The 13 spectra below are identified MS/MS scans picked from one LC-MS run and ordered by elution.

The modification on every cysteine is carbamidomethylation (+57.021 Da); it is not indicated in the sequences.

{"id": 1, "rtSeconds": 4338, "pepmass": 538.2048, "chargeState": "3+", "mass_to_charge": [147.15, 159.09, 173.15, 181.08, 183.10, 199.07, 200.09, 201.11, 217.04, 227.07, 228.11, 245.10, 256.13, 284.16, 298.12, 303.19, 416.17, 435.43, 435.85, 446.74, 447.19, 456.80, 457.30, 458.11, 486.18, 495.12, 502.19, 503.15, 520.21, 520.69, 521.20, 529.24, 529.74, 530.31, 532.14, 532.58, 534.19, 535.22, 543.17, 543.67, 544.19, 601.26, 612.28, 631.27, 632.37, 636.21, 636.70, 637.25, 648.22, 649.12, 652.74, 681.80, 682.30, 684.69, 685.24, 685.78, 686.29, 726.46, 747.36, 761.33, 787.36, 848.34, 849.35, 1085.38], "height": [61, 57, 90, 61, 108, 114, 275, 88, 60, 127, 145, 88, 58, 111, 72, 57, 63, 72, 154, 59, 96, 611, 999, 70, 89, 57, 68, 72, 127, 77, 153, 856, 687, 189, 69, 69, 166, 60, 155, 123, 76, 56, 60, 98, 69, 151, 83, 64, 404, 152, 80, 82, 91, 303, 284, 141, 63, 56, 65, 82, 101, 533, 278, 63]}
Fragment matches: 147.15: y1, 284.16: y2, 648.22: y5, 486.18: y7(2+), 1085.38: y8, 543.17: y8(2+), 636.21: y9(2+), 684.69: y10(2+), 457.30: y10(3+), 245.10: b2, 631.27: y5-17, 227.07: b2-18, 217.04: a2, 159.09: immonium W, 649.12: y5 isotope
Proposed sequence: EDPWNCYM[Oxidation]CGHK - 99%
Formula: C67H93N19O22S3; Share of listed intensity explained: 29%; From protein: DNA (cytosine-5)-methyltransferase 3A (Dnmt3a, O88508); Position in protein: 574-585; Species: Mus musculus

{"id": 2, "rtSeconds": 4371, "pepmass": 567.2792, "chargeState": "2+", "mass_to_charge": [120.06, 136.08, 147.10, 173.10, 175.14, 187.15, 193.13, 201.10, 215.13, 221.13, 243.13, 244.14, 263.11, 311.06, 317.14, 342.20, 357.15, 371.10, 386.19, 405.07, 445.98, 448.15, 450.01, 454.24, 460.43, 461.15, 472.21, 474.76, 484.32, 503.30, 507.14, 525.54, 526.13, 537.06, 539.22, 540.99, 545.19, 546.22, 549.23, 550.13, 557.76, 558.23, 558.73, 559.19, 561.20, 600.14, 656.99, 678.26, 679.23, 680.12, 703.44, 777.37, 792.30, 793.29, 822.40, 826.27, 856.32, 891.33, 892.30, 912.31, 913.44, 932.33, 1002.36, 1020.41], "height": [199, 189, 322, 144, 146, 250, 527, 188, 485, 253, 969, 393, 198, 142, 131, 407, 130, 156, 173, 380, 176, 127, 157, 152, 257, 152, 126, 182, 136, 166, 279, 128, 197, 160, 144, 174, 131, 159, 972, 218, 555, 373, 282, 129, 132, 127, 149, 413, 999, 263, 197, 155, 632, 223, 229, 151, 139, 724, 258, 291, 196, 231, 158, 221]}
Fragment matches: 147.10: y1, 507.14: y4, 679.23: y6, 792.30: y7, 891.33: y8, 1020.41: y9, 243.13: b2, 342.20: b3, 201.10: y2-17, 215.13: a2, 484.32: a5, 558.23: p-18(2+), 680.12: y6 isotope, 793.29: y7 isotope, 892.30: y8 isotope
Proposed sequence: IEVIGDCEAK - 99%
Formula: C47H80N12O18S; Share of listed intensity explained: 38%; From protein: Asparaginyl-tRNA synthetase (Nars2, Q8BGV0); Position in protein: 115-124; Species: Mus musculus

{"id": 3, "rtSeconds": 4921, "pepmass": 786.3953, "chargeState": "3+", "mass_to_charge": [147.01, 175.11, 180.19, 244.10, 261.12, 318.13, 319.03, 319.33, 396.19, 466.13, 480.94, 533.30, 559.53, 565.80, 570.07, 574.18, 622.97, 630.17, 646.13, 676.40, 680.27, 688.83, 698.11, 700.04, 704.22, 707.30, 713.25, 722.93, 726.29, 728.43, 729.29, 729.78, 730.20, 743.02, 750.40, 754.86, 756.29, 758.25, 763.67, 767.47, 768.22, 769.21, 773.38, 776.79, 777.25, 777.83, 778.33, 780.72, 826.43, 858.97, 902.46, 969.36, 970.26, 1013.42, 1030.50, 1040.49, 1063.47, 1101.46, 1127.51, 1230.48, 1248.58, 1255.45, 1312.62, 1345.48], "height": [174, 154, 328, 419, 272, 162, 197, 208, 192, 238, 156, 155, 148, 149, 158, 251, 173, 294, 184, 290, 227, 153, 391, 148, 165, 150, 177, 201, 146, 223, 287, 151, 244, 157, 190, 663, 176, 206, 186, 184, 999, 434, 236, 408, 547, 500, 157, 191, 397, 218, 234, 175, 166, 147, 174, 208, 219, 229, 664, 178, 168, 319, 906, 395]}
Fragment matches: 147.01: y1, 244.10: y2, 630.17: y5, 729.29: y6, 826.43: y7, 1101.46: y21(2+), 466.13: b9(2+), 574.18: b11(2+)
Proposed sequence: RM[Oxidation]QQASAAASEAQGQPVCLLPK - 90%
Formula: C97H165N31O33S2; Share of listed intensity explained: 13%; From protein: Arginyl-tRNA--protein transferase 1 (Ate1, Q9Z2A5); Position in protein: 222-243; Species: Mus musculus

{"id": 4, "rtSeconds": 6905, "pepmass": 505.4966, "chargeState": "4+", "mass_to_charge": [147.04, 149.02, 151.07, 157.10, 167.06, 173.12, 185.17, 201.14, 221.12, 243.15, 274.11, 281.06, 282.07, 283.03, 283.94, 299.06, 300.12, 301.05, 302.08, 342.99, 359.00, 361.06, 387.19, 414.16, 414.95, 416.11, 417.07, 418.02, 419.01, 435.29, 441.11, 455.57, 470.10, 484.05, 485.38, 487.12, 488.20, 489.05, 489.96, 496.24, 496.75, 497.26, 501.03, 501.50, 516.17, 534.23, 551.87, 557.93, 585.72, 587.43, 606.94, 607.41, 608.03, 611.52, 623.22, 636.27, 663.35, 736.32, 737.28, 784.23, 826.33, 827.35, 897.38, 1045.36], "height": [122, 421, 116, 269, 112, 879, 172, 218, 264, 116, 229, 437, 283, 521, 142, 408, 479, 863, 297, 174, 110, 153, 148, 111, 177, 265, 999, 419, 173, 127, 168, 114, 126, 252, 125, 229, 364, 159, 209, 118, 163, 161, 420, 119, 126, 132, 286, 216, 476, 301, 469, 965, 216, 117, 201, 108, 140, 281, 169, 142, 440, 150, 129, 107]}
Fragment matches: 441.11: y3, 221.12: y3(2+), 784.23: y6, 897.38: y7, 606.94: y14(3+), 201.14: b2, 488.20: b8(2+), 157.10: y1-18, 173.12: a2, 501.03: p-18(4+)
Proposed sequence: SLM[Oxidation]EFTHIFIDEVHER - 90%
Formula: C90H135N23O28S; Share of listed intensity explained: 19%; From protein: ATP-dependent RNA helicase TDRD9 (Tdrd9, Q14BI7); Position in protein: 246-261; Species: Mus musculus

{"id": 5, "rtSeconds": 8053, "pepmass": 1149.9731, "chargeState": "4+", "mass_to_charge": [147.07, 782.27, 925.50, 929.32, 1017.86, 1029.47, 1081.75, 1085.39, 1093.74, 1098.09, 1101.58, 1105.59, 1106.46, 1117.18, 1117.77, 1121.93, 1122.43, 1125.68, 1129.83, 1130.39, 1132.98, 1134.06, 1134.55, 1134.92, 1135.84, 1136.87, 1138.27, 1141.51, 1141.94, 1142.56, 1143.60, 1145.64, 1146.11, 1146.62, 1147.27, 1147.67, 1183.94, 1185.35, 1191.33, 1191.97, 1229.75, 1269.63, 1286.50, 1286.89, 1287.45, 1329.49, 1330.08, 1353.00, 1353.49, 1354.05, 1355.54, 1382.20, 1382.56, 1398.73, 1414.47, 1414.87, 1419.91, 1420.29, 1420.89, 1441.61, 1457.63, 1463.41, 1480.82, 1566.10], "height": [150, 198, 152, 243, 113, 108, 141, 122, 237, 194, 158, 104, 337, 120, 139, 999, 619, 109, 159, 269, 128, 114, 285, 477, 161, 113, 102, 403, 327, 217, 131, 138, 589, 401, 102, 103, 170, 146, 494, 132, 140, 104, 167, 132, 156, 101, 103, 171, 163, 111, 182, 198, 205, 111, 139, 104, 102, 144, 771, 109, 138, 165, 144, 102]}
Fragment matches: 147.07: y1, 782.27: y6, 929.32: y7, 1286.50: y10, 1353.00: y34(3+), 1382.20: y35(3+), 1329.49: y20(2+) or y33(3+), 1145.64: p-18(4+)
Proposed sequence: NPQNSAQTADGSHCAVSDVEM[Oxidation]QEHYDEFFEEVFTEM[Oxidation]EEK - 90%
Formula: C192H278N50O76S3; Share of listed intensity explained: 10%; From protein: U2 small nuclear ribonucleoprotein auxiliary factor (U2AF) 1 (U2af1, G3UW94); Position in protein: 54-92; Species: Mus musculus

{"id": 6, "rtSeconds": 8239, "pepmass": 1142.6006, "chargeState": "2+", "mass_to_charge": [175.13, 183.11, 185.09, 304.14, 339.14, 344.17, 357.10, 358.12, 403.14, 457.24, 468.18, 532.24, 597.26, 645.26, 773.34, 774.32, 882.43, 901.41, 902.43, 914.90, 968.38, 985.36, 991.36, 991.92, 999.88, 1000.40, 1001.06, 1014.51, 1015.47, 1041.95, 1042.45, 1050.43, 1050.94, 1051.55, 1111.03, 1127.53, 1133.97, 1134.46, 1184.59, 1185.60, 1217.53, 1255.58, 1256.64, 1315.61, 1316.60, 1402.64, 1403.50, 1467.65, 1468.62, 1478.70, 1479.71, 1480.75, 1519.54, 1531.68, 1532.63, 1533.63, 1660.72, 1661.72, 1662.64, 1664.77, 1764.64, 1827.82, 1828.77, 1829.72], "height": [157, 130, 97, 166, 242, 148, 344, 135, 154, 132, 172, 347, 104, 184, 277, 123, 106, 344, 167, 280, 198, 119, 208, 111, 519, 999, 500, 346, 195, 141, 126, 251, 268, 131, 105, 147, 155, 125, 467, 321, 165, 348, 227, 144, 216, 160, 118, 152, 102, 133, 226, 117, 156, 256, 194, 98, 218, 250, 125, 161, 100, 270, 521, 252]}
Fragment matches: 175.13: y1, 304.14: y2, 403.14: y3, 532.24: y4, 645.26: y5, 773.34: y6, 901.41: y7, 1014.51: y8, 1127.53: y9, 1184.59: y10, 1255.58: y11, 1402.64: y12, 1531.68: y13, 1660.72: y14, 1000.40: y17(2+), 1050.94: y18(2+), 185.09: b2, 882.43: b8, 468.18: a5, 774.32: y6 isotope, 902.43: y7 isotope, 1015.47: y8 isotope, 1185.60: y10 isotope, 1256.64: y11 isotope, 1403.50: y12 isotope, 1532.63: y13 isotope, 1661.72: y14 isotope
Proposed sequence: ALTPLQEEM[Oxidation]AGLLQQIEVER - 99%
Formula: C98H166N26O34S; Share of listed intensity explained: 49%; From protein: Large ribosomal subunit protein mL46 (Mrpl46, Q9EQI8); Position in protein: 60-79; Species: Mus musculus

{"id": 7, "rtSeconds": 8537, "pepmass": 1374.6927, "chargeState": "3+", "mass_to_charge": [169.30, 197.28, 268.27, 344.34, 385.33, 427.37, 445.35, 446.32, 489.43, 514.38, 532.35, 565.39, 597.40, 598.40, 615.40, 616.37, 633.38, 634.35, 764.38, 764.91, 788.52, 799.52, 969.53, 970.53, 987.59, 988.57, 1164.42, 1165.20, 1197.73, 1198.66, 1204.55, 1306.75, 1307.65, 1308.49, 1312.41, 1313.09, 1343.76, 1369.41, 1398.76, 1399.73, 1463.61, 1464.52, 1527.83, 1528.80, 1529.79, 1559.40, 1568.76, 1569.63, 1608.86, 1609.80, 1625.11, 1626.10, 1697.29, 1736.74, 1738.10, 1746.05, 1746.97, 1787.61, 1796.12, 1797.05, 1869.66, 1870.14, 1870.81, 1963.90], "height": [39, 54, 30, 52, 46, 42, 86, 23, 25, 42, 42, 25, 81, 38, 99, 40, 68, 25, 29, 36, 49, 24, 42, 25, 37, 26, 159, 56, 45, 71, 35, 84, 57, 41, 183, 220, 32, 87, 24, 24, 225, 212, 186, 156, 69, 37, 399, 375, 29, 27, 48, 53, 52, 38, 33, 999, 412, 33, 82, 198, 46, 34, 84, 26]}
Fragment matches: 489.43: y4, 788.52: y7, 1343.76: y12, 1527.83: y14, 764.38: y14(2+), 1463.61: y26(2+), 1568.76: y28(2+), 1625.11: y29(2+), 1164.42: y32(3+), 1796.12: y33(2+), 1869.66: y34(2+), 1312.41: y36(3+), 385.33: b4, 532.35: b5, 633.38: b6, 987.59: b10, 1197.73: b12, 1559.40: y28-18(2+), 268.27: b3-18, 514.38: b5-18, 615.40: b6-18, 969.53: b10-18, 616.37: b6-18 isotope, 634.35: b6 isotope, 970.53: b10-18 isotope, 988.57: b10 isotope, 1528.80: y14 isotope
Proposed sequence: STPVFTPGSLPIPSQPEFSHDIFIPSPSLEEPSDDVKK - 90%
Formula: C188H285N43O61; Share of listed intensity explained: 36%

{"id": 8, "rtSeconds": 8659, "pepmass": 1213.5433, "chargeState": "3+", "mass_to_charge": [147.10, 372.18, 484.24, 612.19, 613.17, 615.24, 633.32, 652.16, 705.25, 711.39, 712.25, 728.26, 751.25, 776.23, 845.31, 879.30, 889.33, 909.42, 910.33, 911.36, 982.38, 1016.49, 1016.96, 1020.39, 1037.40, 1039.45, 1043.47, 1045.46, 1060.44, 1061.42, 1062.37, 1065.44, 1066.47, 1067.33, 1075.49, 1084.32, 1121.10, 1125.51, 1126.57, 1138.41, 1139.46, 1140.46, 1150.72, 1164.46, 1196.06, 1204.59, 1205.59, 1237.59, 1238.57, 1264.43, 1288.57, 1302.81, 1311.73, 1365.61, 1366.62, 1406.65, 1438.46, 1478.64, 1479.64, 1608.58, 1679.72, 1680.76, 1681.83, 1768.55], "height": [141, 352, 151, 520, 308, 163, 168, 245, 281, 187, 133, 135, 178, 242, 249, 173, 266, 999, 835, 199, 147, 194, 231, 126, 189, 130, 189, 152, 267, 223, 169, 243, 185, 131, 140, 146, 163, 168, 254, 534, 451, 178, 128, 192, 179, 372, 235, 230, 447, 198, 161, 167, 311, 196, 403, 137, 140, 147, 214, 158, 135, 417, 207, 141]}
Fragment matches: 652.16: y5, 751.25: y6, 879.30: y7, 1065.44: y8, 1164.46: y9, 1438.46: y12, 1768.55: y15, 1311.73: y23(2+), 776.23: b7, 889.33: b8, 1366.62: y24-18(2+), 1039.45: y18-17(2+) or y18-18(2+), 1066.47: y8 isotope
Proposed sequence: [Acetyl]-M[Oxidation]EGSANQLQPLSETQVVNSEGGCVWQVTDM[Oxidation]NR - 90%
Formula: C148H236N44O57S3; Share of listed intensity explained: 18%; From protein: RNA-binding protein Ro60 (RO60, O08848); Position in protein: 1-32; Species: Mus musculus

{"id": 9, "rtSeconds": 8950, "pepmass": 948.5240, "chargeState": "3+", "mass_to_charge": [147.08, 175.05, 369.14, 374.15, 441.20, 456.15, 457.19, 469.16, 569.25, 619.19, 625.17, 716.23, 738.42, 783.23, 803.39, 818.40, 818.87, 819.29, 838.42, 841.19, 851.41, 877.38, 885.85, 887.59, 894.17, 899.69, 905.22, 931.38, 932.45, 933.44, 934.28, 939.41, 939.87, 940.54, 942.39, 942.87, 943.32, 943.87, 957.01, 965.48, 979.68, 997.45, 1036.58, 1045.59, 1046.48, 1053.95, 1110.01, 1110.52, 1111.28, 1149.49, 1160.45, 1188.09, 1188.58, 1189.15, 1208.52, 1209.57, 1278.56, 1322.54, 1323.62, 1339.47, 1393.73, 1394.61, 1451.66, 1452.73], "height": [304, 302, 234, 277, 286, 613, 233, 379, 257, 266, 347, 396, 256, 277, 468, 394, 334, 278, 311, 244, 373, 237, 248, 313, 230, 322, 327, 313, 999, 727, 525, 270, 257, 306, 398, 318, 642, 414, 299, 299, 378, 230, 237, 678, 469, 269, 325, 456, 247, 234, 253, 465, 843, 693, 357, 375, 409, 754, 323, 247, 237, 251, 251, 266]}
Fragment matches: 175.05: y1, 456.15: y4, 569.25: y5, 716.23: y6, 803.39: y7, 932.45: y8, 1045.59: y9, 1208.52: y10, 1322.54: y11, 783.23: y13(2+), 997.45: y17(2+), 1053.95: y18(2+), 1110.52: y19(2+), 1188.58: y21(2+), 469.16: b4, 625.17: b6, 738.42: b7, 851.41: b8, 1036.58: b10, 1149.49: b11, 1393.73: b13, 818.40: b15(2+), 899.69: b16(2+), 957.01: b17(2+), 441.20: a4, 1278.56: b23(2+) or b12, 942.39: p-18(3+), 457.19: y4 isotope, 933.44: y8 isotope, 1046.48: y9 isotope, 1323.62: y11 isotope, 1394.61: b13 isotope
Proposed sequence: LAFHGVLLQGLEDKNYIESFLPALR - 99%
Formula: C133H207N33O36; Share of listed intensity explained: 56%; From protein: Selenocysteine-specific elongation factor (Eefsec, Q9JHW4); Position in protein: 431-455; Species: Mus musculus

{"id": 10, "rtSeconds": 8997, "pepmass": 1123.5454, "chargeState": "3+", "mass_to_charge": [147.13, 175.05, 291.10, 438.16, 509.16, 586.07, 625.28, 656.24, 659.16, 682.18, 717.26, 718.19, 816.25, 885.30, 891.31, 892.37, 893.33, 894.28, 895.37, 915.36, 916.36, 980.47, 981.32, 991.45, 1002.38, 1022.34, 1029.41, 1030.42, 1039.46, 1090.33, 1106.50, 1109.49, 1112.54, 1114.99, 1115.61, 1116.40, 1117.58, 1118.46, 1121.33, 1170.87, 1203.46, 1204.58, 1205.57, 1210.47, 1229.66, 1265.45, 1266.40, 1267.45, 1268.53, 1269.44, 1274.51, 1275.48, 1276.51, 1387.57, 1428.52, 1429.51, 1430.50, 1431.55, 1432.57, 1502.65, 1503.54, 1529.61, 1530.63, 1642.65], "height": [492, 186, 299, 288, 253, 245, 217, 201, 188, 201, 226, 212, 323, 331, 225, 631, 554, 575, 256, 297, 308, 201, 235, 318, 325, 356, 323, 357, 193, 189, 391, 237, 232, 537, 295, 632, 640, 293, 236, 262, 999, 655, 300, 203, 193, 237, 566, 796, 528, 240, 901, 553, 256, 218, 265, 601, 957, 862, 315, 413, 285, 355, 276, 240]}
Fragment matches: 147.13: y1, 291.10: y3, 438.16: y4, 656.24: y6, 915.36: y9, 1029.41: y10, 1116.40: y11, 1203.46: y12, 1274.51: y13, 1387.57: y14, 1502.65: y15, 625.28: b6, 885.30: b8, 991.45: b20(2+), 1170.87: b24(2+), 1430.50: b29(2+), 980.47: y20-18(2+), 509.16: y5 or b5-17, 1117.58: p-18(3+), 1204.58: y12 isotope, 1275.48: y13 isotope, 1503.54: y15 isotope
Proposed sequence: GENKPVLFGFGSGTGLSFADLASSNSGDFAFGSK - 90%
Formula: C151H222N38O50; Share of listed intensity explained: 41%; From protein: E3 SUMO-protein ligase RanBP2 (Ranbp2, Q9ERU9); Position in protein: 2667-2700; Species: Mus musculus

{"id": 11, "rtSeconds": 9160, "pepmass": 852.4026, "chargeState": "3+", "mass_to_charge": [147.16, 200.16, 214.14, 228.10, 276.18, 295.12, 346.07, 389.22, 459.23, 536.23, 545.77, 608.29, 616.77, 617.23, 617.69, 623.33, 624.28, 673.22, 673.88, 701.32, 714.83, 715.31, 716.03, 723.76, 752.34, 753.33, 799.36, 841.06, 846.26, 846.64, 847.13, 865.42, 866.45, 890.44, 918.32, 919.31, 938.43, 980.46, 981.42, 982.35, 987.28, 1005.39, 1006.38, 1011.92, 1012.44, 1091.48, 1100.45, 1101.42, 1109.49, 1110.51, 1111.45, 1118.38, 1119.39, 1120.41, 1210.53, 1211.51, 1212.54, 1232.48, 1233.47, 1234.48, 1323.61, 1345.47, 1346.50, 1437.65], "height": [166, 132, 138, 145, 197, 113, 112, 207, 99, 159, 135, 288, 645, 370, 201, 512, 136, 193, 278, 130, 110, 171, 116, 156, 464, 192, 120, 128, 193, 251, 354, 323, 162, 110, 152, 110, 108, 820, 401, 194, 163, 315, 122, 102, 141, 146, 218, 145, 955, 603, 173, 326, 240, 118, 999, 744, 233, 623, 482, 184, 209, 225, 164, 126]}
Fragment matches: 147.16: y1, 276.18: y2, 389.22: y3, 536.23: y4, 623.33: y5, 752.34: y6, 865.42: y7, 980.46: y8, 1109.49: y9, 1210.53: y10, 1323.61: y11, 1437.65: y12, 295.12: b2, 918.32: b7, 1005.39: b8, 1118.38: b9, 1232.48: b10, 616.77: b10(2+), 1345.47: b11, 673.22: b11(2+), 723.76: b12(2+), 1091.48: y9-18, 987.28: b8-18, 1100.45: b9-18, 714.83: b12-18(2+), 846.64: p-18(3+), 624.28: y5 isotope, 753.33: y6 isotope, 866.45: y7 isotope, 919.31: b7 isotope, 981.42: y8 isotope, 1006.38: b8 isotope, 1101.42: b9-18 isotope, 1110.51: y9 isotope, 1119.39: b9 isotope, 1211.51: y10 isotope, 1233.47: b10 isotope, 1346.50: b11 isotope
Proposed sequence: FM[Oxidation]LDHEESLNLTEDLESFLEK - 99%
Formula: C112H171N25O41S; Share of listed intensity explained: 73%; From protein: Nuclear mitotic apparatus protein 1 (Numa1, E9Q7G0); Position in protein: 133-153; Species: Mus musculus

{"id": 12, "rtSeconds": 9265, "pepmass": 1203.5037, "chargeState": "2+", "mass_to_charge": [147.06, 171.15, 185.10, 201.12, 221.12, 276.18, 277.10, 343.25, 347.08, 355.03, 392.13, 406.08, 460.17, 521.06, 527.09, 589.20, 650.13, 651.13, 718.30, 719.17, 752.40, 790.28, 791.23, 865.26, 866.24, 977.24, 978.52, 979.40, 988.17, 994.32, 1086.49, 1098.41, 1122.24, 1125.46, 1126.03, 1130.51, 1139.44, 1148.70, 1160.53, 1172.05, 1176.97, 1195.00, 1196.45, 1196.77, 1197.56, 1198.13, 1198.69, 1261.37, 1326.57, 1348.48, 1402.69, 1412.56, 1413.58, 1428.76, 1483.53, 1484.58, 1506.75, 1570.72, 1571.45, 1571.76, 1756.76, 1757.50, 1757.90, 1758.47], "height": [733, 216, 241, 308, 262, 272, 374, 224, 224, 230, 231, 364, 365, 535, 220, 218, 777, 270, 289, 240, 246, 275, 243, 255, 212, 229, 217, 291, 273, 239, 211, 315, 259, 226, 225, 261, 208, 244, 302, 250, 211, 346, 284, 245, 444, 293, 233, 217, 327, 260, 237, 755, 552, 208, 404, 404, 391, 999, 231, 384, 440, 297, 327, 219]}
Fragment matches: 147.06: y1, 276.18: y2, 460.17: y4, 589.20: y5, 718.30: y6, 865.26: y7, 978.52: y8, 1125.46: y9, 1196.45: y10, 1412.56: y12, 1483.53: y13, 1570.72: y14, 1756.76: y15, 392.13: b3, 521.06: b4, 650.13: b5, 994.32: b8, 977.24: b8-17, 651.13: b5 isotope, 1413.58: y12 isotope, 1484.58: y13 isotope
Proposed sequence: DEM[Oxidation]EEWSASEAM[Oxidation]LFEEALEK - 99%
Formula: C102H152N22O41S2; Share of listed intensity explained: 43%; From protein: Metastasis-associated protein MTA2 (Mta2, Q9R190); Position in protein: 263-282; Species: Mus musculus

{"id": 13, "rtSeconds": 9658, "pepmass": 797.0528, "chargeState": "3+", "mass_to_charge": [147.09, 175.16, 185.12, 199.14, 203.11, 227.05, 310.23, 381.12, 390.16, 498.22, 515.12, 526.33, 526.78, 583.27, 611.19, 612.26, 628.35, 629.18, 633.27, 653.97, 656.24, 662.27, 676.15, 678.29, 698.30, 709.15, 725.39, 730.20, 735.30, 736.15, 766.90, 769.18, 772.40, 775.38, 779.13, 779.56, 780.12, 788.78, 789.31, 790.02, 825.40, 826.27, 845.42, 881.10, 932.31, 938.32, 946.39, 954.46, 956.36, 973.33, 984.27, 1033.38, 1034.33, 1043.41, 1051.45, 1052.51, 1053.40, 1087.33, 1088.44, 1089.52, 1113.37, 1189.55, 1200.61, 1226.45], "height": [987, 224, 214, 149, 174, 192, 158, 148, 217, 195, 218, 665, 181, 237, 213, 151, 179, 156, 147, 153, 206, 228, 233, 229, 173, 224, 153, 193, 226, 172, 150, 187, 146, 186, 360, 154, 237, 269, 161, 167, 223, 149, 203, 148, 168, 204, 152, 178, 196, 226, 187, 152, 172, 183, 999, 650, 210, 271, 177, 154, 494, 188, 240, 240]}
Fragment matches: 147.09: y1, 310.23: y2, 381.12: y3, 583.27: y5, 730.20: y6, 845.42: y7, 973.33: y8, 1200.61: y10, 938.32: y15(2+), 515.12: b5, 628.35: b6, 1189.55: b10, 709.15: b12(2+), 954.46: b16(2+), 956.36: y8-17, 498.22: b5-17, 611.19: b6-17, 1113.37: b19-18(2+), 1087.33: y9 or y18(2+)
Proposed sequence: TDIANILDWM[Oxidation]LNQDFTTAYK - 99%
Formula: C107H161N25O35S; Share of listed intensity explained: 33%; From protein: Replication factor C subunit 5 (Rfc5, Q9D0F6); Position in protein: 244-263; Species: Mus musculus

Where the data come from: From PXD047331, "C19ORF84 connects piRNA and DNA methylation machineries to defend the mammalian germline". The biological material was derived from Mus musculus. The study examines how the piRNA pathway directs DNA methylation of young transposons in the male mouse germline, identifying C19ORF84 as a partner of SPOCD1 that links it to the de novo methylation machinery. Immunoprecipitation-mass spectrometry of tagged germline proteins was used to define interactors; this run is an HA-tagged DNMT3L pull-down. Enzyme: trypsin. Fragmentation: HCD; instrument: Orbitrap Fusion Lumos. Expect fragment mass errors of up to 0.5 m/z.